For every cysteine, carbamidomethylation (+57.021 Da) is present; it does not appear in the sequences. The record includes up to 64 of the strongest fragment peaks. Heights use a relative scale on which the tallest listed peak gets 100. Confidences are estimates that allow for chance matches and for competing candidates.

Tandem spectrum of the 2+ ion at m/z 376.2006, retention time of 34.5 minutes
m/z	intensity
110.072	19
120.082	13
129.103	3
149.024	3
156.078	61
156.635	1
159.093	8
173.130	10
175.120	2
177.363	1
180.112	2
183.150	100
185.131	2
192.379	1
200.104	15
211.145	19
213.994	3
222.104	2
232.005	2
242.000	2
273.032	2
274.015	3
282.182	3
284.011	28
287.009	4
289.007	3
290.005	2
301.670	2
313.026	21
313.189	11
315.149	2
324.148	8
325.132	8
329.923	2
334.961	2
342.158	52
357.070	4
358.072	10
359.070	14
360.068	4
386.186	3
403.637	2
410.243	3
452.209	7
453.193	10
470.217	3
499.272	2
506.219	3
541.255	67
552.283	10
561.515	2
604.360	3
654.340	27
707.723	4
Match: PIAQWH, firm
Mods: none
Error: +7.1 ppm
Intensity explained: 71%
Measured neutral mass: 750.387 Da
Assigned peaks: 183.15 [a2] | 541.26 [y4] | 156.08 [y1] | 342.16 [y2] | 654.34 [y5] | 110.07 [Imm-H] | 211.15 [b2] | 200.10 [int(AQ)] | 313.19 [int(IAQ)] | 453.19 [y3-NH3] | 324.15 [y2-H2O] | 159.09 [Imm-W] | 452.21 [y3-H2O] | 386.19 [int(AQW)] | 470.22 [y3] | 282.18 [b3] | 410.24 [b4] | 315.15 [int(QW)] | 499.27 [int(IAQW)] | 185.13 [int(IA)]

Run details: Organism of origin: Homo sapiens. Fragmentation technique: HCD.